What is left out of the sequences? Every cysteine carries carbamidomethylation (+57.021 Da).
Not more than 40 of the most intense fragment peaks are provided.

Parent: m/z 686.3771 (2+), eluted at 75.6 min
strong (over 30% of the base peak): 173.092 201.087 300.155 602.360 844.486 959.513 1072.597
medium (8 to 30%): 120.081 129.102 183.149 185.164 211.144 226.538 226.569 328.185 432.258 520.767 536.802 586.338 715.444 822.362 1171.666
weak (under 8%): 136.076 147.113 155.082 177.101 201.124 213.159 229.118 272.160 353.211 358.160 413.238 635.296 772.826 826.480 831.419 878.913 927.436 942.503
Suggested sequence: AEVIDELGIREK
Confidence: 0.99
Mods: none
Formula: C59H102N16O21
Calculated mass: 1370.7405 Da
Matched intensity: 80%
From protein: 2-oxoacid:ferredoxin oxidoreductase, beta subunit (Ferpe_0350, H9UAE8)
Protein positions: 34-45
Precursor neutral mass: 1370.740 Da
Cleavage: one end was not made by the enzyme
Peak annotations:
y1-H2O	129.102
y1	147.113
a2	173.092
int VI-CO	185.164
b2	201.087
int EV-CO	201.124
int VI	213.159
int EV	229.118
a3	272.160
b3	300.155
int VID	328.185
int IDE	358.160
b4	413.238
y3	432.258
y9++	536.802
y10++	586.338
y5	602.360
y6	715.444
y7-H2O	826.480
y7	844.486
y8	959.513
y9	1072.597
y10	1171.666

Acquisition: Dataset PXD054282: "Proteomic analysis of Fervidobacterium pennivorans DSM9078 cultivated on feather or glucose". The sample was sourced from Fervidobacterium pennivorans DSM 9078. Sample details: strain: DSM 9078; genome: CP003260. The proteins were cleaved with trypsin. The data come from Orbitrap Exploris 480.